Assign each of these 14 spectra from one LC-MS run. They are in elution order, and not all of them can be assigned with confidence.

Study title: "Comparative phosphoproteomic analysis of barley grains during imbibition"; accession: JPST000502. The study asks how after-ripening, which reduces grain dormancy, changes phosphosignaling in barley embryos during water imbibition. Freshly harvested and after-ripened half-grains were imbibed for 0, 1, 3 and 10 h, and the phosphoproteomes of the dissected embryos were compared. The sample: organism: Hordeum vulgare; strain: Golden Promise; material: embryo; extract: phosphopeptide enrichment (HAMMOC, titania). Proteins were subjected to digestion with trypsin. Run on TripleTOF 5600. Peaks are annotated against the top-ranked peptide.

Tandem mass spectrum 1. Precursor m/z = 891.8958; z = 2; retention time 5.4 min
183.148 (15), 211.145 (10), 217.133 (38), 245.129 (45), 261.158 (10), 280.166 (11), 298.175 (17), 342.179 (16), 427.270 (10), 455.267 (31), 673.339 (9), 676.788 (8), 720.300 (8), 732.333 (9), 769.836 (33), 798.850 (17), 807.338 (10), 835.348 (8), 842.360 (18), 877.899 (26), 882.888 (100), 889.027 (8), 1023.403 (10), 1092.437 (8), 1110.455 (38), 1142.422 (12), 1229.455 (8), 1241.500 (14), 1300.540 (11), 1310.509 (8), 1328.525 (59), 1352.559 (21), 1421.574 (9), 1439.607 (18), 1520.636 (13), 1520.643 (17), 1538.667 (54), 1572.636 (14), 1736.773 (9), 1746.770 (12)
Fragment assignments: nothing assigned
Match: none found

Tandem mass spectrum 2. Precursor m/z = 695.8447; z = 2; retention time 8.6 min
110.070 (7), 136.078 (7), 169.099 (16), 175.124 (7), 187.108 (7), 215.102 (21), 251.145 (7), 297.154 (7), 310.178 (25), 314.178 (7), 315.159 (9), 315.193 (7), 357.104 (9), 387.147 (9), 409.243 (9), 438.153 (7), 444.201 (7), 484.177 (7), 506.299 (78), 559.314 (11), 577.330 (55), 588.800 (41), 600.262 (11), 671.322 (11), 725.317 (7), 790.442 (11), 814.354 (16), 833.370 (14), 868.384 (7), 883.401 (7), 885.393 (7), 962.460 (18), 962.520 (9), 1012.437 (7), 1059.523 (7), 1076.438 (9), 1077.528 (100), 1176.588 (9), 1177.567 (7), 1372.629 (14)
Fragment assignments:
310.18,y(2)
409.24,y(3)
506.30,y(4)
577.33,y(5)
790.44,y(7)
1077.53,y(10)
1176.59,y(11)
588.80,y(11)²⁺
215.10,b(2)
814.35,b(8)
885.39,b(9)
1059.52,y(10)-H2O
868.38,b(9)-NH3
187.11,a(2)
169.10,AP internal
136.08,immonium Y
Match: VDVN(+0.98)GDNVAPVYK
P(correct): 95%
Elemental formula: C61H95N15O22
Calculated monoisotopic mass: 1389.6776 Da

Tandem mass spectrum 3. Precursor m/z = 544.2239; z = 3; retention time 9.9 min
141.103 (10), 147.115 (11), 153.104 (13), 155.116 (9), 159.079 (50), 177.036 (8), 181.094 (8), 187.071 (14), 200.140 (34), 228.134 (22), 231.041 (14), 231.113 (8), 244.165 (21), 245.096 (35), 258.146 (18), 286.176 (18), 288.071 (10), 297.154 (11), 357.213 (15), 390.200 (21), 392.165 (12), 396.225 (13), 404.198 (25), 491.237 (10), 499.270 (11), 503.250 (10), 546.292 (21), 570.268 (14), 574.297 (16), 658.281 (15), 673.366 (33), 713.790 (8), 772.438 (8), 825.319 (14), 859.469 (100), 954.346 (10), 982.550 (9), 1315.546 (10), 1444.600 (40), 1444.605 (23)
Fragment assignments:
147.12,y(1)
390.20,y(3)
546.29,y(5)
1444.60,y(10)
187.07,b(2)
258.15,y(2)-H2O
713.79,y(10)-H2O²⁺
159.08,a(2)
392.17,PM(+15.99)F internal
491.24,PM(+15.99)FV internal
Match: DAPM(+15.99)FVC(+305.07)GVNEK
P(correct): 25%
Other possibilities: something unlisted - 75%

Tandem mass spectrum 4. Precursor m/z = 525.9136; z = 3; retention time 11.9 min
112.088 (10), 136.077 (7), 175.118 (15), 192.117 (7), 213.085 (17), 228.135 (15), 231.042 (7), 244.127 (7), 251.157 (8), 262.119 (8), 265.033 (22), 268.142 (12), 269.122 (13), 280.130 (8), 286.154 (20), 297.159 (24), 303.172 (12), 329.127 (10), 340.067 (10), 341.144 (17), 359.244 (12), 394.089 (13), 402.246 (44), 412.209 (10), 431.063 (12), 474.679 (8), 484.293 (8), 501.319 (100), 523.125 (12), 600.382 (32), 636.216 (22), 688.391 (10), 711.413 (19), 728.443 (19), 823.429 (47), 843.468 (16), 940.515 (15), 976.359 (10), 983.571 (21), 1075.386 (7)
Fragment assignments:
175.12,y(1)
303.17,y(2)
402.25,y(3)
501.32,y(4)
251.16,y(4)²⁺
600.38,y(5)
728.44,y(6)
843.47,y(7)
940.52,y(8)
523.13,b(2)
636.22,b(3)
976.36,b(6)
286.15,y(2)-NH3
484.29,y(4)-NH3
711.41,y(6)-NH3
213.09,PD internal
228.14,QV internal
341.14,PDQ internal
112.09,immonium R-NH3
Match: NC(+305.07)IPDQVVVQR
P(correct): 45%
Other possibilities: NC(+305.07)LPDQVVVQR - 45%

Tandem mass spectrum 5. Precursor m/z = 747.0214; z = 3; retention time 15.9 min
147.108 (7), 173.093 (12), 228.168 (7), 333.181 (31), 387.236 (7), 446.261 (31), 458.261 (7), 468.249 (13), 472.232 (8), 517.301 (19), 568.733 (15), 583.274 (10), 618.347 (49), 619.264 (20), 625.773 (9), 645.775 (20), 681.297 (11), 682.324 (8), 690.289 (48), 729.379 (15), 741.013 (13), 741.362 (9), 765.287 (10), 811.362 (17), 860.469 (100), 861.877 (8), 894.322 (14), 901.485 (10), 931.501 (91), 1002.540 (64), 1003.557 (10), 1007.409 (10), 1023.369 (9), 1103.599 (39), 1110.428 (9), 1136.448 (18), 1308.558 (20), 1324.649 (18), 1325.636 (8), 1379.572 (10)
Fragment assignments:
333.18,y(3)
446.26,y(4)
517.30,y(5)
618.35,y(6)
860.47,y(8)
931.50,y(9)
1002.54,y(10)
1103.60,y(11)
228.17,b(2)
765.29,b(4)
894.32,b(5)
1023.37,b(6)
1136.45,b(7)
568.73,b(7)²⁺
619.26,b(8)²⁺
1308.56,b(9)
1379.57,b(10)
690.29,b(10)²⁺
811.36,b(12)²⁺
861.88,b(13)²⁺
729.38,y(7)-H2O
645.78,b(9)-H2O²⁺
681.30,b(10)-H2O²⁺
741.01,prec-H2O³⁺
173.09,TA internal
Match: VKC(+305.07)EEELTAAIETALGEK
P(correct): 85%
Other possibilities: something unlisted - 15%
Elemental formula: C92H155N23O37S2
Calculated monoisotopic mass: 2238.0396 Da

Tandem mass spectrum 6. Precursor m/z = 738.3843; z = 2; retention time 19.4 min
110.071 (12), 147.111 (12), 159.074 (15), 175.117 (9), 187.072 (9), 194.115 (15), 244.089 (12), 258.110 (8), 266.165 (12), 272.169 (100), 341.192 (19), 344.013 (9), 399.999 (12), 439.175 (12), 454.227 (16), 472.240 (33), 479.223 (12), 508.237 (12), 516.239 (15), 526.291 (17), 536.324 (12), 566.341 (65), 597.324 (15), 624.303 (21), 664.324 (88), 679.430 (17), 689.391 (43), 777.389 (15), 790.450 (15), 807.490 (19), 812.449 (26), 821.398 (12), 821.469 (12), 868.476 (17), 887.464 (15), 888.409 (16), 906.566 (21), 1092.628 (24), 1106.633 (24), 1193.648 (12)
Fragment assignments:
175.12,y(1)
272.17,y(2)
439.18,y(3)
664.32,y(5)
777.39,y(6)
472.24,b(5)
812.45,b(8)
341.19,y(3)-H3PO4
566.34,y(5)-H3PO4
679.43,y(6)-H3PO4
807.49,y(7)-H3PO4
887.46,y(7)-H2O
906.57,y(8)-H3PO4
1092.63,y(10)-H3PO4
1193.65,y(11)-H3PO4
597.32,y(11)-H3PO4²⁺
454.23,b(5)-H2O
1106.63,b(11)-H3PO4
689.39,prec-H3PO4²⁺
159.07,TG internal
187.07,GE internal
Match: ALTGEVQLPKS(+79.97)PR
P(correct): 99%
Elemental formula: C61H107N18O22P
Calculated monoisotopic mass: 1474.7545 Da

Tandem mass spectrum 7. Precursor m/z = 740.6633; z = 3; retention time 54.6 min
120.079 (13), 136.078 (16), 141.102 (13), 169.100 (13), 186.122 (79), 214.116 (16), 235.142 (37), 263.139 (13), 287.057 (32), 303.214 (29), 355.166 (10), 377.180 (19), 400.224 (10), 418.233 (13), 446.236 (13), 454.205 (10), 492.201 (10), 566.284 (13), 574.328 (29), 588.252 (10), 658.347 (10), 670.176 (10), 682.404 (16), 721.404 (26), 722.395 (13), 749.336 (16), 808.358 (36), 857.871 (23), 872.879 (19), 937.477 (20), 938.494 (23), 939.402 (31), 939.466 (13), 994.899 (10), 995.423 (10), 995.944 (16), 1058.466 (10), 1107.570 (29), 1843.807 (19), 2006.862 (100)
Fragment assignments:
303.21,y(2)
418.23,y(3)
574.33,y(5)
721.40,y(6)
937.48,y(8)
1107.57,y(10)
872.88,y(13)²⁺
1843.81,y(14)
2006.86,y(15)
214.12,b(2)
377.18,b(3)
400.22,y(3)-H2O
749.34,y(11)-H2O²⁺
995.42,y(15)-NH3²⁺
186.12,a(2)
235.14,VY-CO internal
263.14,VY internal
120.08,immonium F
136.08,immonium Y
Match: NVYVNDC(+305.07)GLESFGVDRK
P(correct): 85%
Other possibilities: something unlisted - 15%
Elemental formula: C92H142N26O34S2
Calculated monoisotopic mass: 2218.9623 Da

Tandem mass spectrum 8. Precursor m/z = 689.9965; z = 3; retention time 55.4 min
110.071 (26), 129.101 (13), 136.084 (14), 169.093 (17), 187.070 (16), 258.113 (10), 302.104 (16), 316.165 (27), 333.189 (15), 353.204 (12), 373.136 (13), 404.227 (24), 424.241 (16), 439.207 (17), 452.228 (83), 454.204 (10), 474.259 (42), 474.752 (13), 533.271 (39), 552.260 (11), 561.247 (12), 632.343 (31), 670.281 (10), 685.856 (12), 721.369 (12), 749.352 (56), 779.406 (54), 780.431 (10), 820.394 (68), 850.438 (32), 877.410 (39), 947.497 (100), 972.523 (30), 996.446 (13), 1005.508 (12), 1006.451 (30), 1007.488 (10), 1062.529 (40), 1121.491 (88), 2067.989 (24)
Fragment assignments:
333.19,y(2)
404.23,y(3)
533.27,y(4)
632.34,y(5)
779.41,y(6)
850.44,y(7)
947.50,y(8)
474.26,y(8)²⁺
1062.53,y(9)
452.23,b(5)
749.35,b(8)
820.39,b(9)
877.41,b(10)
439.21,b(10)²⁺
1006.45,b(11)
1121.49,b(12)
561.25,b(12)²⁺
129.10,y(1)-H2O
316.17,y(2)-NH3
187.07,GE internal
373.14,AGED internal
110.07,immonium H
Match: ATAHAPAEAGEDPAFVEAWK
P(correct): 99%
Elemental formula: C93H134N24O30
Calculated monoisotopic mass: 2066.9698 Da

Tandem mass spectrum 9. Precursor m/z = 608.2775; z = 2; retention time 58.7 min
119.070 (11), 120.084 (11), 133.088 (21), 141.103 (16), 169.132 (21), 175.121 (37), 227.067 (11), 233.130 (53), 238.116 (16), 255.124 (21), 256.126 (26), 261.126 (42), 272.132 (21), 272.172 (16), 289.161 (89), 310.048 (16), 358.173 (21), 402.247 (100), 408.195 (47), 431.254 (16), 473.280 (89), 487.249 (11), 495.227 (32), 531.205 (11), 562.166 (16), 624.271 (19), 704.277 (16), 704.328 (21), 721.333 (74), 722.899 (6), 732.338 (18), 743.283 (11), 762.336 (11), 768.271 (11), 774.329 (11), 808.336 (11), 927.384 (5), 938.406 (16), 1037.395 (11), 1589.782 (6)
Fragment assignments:
175.12,y(1)
289.16,y(2)
402.25,y(3)
473.28,y(4)
624.27,y(5)
721.33,y(6)
261.13,b(2)
408.20,b(3)
495.23,b(4)
743.28,b(6)
927.38,b(8)
272.13,y(2)-NH3
938.41,y(8)-NH3
233.13,a(2)
Match: M(+15.99)LFSPC(+47.98)AINR
P(correct): 90%
Elemental formula: C50H82N14O17S2
Calculated monoisotopic mass: 1214.5424 Da

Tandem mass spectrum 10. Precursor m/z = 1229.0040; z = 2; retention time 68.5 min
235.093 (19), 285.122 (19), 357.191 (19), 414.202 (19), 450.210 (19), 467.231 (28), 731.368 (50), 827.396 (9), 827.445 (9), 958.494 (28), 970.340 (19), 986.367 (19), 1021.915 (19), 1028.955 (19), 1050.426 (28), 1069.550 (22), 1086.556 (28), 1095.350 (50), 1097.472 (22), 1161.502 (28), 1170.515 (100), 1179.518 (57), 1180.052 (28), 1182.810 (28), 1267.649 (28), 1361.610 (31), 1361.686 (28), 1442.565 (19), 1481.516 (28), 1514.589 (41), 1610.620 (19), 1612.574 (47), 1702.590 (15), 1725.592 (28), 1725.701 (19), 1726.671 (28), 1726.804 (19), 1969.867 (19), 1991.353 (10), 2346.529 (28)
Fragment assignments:
1095.35,y(9)
1612.57,y(13)
1021.92,y(17)²⁺
1050.43,y(18)²⁺
414.20,b(4)
731.37,b(7)
958.49,b(9)
1086.56,b(10)
1481.52,y(12)-NH3
1514.59,y(13)-H3PO4
467.23,b(5)-H2O
827.45,b(8)-NH3
1069.55,b(10)-NH3
1179.52,prec-H3PO4²⁺
Match: NLEGAFVLNQM(+15.99)QPEHDES(+79.97)SSQ selected as M+1
P(correct): 30%
Other possibilities: NLEGAFVLNQM(+15.99)QPEHDESS(+79.97)SQ selected as M+1 - 25%; NLEGAFVLNQM(+15.99)QPEHDESSS(+79.97)Q selected as M+1 - 20%; something unlisted - 25%

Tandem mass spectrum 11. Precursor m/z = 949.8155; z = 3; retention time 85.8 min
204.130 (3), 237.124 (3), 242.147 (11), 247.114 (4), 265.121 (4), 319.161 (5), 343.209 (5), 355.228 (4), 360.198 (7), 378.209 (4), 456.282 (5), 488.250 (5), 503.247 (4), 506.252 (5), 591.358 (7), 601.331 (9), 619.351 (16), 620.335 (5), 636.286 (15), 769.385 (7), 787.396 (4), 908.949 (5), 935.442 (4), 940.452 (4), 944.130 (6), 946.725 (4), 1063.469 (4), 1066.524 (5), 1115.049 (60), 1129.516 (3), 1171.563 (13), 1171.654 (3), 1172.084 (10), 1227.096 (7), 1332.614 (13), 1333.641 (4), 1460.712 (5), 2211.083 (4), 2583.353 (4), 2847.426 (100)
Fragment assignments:
319.16,y(3)
636.29,y(6)
1332.61,y(13)
1460.71,y(14)
787.40,y(15)²⁺
908.95,y(17)²⁺
1066.52,y(20)²⁺
1115.05,y(21)²⁺
2583.35,y(24)
265.12,b(2)
378.21,b(3)
506.25,b(4)
619.35,b(5)
2211.08,y(21)-H2O
1227.10,y(23)-NH3²⁺
360.20,b(3)-H2O
488.25,b(4)-H2O
601.33,b(5)-H2O
237.12,a(2)
944.13,prec-NH3³⁺
2847.43,prec
456.28,TIQL internal
Match: YTIQLPTDVNEIKPGQDVTVTTDN(+0.98)GK
P(correct): 90%
Elemental formula: C123H199N31O46
Calculated monoisotopic mass: 2846.4185 Da

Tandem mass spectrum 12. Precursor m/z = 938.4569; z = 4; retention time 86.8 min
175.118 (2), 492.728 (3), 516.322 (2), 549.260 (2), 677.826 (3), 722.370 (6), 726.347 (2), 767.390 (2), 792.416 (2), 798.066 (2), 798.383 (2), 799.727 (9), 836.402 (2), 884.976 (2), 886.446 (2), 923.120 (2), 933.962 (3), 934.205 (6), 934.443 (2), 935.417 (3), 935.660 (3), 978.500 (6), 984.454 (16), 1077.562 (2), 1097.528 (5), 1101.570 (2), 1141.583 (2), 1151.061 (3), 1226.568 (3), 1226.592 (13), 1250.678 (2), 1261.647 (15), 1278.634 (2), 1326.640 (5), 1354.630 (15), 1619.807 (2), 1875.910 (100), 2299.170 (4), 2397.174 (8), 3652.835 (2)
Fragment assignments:
175.12,y(1)
516.32,y(4)
792.42,y(6)
978.50,y(8)
1077.56,y(9)
1261.65,y(11)
2397.17,y(21)
799.73,y(21)³⁺
923.12,y(24)³⁺
722.37,b(8)
984.45,b(10)
492.73,b(10)²⁺
1097.53,b(11)
1226.59,b(12)
1354.63,b(13)
677.83,b(13)²⁺
726.35,b(14)²⁺
1101.57,y(20)-H3PO4²⁺
2299.17,y(21)-H3PO4
1278.63,y(23)-H3PO4²⁺
934.44,b(18)-H2O²⁺
1326.64,a(13)
933.96,prec-H2O⁴⁺
934.21,prec-NH3⁴⁺
1875.91,prec²⁺
Match: PRPAAGGDFDIEQPPVHTPSPRS(+79.97)PSVGEFELVER
P(correct): 45%
Other possibilities: PRPAAGGDFDIEQPPVHTPS(+79.97)PRSPSVGEFELVER - 30%; PRPAAGGDFDIEQPPVHT(+79.97)PSPRSPSVGEFELVER - 15%

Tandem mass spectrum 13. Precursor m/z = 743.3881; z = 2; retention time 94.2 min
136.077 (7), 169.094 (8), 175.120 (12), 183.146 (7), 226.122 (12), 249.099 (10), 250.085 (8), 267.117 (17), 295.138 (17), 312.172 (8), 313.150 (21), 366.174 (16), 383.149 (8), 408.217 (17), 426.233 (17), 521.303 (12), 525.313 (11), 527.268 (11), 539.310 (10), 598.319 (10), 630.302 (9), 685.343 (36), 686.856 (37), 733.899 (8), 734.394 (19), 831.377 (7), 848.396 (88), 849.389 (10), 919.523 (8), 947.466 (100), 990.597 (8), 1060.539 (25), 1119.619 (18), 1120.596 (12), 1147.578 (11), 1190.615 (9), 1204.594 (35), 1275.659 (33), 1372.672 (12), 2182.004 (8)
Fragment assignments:
175.12,y(1)
312.17,y(2)
527.27,y(4)
685.34,y(6)
848.40,y(7)
947.47,y(8)
1060.54,y(9)
1147.58,y(10)
1204.59,y(11)
1275.66,y(12)
1372.67,y(13)
686.86,y(13)²⁺
426.23,b(5)
539.31,b(6)
831.38,y(7)-NH3
408.22,b(5)-H2O
521.30,b(6)-H2O
183.15,a(2)
734.39,prec-H2O²⁺
313.15,PAGS internal
136.08,immonium Y
Match: IPAGSIVYSANTHR
P(correct): 90%
Elemental formula: C65H104N20O20
Calculated monoisotopic mass: 1484.7736 Da

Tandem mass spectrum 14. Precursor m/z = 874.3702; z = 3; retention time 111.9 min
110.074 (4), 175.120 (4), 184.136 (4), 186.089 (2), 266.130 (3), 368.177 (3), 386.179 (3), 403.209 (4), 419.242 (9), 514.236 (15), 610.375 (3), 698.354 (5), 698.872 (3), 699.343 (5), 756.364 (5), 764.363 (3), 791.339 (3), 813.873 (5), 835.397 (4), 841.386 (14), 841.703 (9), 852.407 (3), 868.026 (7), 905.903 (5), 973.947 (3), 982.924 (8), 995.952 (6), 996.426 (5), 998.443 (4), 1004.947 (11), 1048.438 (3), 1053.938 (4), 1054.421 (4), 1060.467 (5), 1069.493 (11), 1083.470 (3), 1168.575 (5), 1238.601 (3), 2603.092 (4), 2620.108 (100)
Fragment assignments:
175.12,y(1)
610.38,y(5)
756.36,y(13)²⁺
813.87,y(14)²⁺
1053.94,y(18)²⁺
791.34,y(20)³⁺
386.18,b(3)
514.24,b(4)
905.90,y(16)-H3PO4²⁺
1004.95,y(18)-H3PO4²⁺
368.18,b(3)-H2O
841.39,prec-H3PO4³⁺
868.03,prec-H2O³⁺
2620.11,prec
110.07,immonium H
Match: FTHQPTS(+79.97)DDDDEEDRAAPQPLR selected as M+1
P(correct): 85%
Other possibilities: something unlisted - 15%
Elemental formula: C105H159N32O45P
Calculated monoisotopic mass: 2619.0875 Da